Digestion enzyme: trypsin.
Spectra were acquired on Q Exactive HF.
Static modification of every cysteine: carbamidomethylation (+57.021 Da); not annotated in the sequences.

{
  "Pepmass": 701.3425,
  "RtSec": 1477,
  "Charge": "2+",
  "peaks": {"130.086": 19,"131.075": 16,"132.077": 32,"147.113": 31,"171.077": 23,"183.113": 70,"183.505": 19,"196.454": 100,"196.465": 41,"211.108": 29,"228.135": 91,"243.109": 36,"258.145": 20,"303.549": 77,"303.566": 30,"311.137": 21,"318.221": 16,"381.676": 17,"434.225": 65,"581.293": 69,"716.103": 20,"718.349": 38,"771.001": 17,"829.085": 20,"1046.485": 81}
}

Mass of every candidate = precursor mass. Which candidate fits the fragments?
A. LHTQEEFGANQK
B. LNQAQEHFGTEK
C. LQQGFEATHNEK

The answer is LNQAQEHFGTEK, option B. Matched b and y ions by option: 1 for A, 6 for B and 1 for C.

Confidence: secure
Peak assignments:
130.086,y1-NH3
147.113,y1
211.108,b2-NH3
228.135,b2
243.109,internal-NQ
258.145,y2-H2O
434.225,y4
581.293,y5
718.349,y6
1046.485,y9